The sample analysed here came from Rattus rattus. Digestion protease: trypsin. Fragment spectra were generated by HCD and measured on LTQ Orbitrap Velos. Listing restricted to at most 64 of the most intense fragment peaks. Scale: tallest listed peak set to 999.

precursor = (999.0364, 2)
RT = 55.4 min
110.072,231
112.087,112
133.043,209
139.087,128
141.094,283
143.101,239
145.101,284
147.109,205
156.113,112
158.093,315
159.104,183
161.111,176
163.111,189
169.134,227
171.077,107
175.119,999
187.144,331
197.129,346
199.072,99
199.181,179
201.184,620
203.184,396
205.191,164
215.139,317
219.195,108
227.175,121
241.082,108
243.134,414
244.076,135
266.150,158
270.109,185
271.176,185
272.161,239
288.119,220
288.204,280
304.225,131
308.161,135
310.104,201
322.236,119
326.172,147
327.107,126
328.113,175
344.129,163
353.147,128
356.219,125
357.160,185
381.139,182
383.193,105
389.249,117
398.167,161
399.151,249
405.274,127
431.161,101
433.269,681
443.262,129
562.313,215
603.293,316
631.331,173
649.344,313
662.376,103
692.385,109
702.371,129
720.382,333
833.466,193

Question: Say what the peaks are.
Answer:
| m/z | ion |
|---|---|
| 175.12 | y1 +R |
| 288.20 | y2 +I |
| 389.25 | y3 +T |
| 662.38 | y5 +LC[Carbamidomethyl] |
| 433.27 | b1 +[iTRAQ8plex]-Q |
| 562.31 | b2 +E |
| 649.34 | b3 +S |
| 720.38 | b4 +A |
| 833.47 | b5 +L |
| 158.09 | y1-NH3 |
| 271.18 | y2-NH3 |
| 631.33 | b3-H2O |
| 702.37 | b4-H2O |
| 405.27 | a1 |
| 692.39 | a4 |
| 270.11 | ESA-H2O internal |
| 272.16 | SAL internal |
| 288.12 | ESA internal |
| 356.22 | LIE internal |
| 112.09 | immonium R-NH3 |
| 133.04 | immonium C(cam) |

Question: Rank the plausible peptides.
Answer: [iTRAQ8plex]-QESALIEIM[Oxidation]LC[Carbamidomethyl]TIR (prob. 0.99)

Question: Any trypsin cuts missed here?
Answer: No.

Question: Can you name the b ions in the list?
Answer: b1, b2, b3, b4 and b5.

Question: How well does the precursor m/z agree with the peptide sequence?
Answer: We calculate m/z 999.0393, so the error is -2.9 ppm.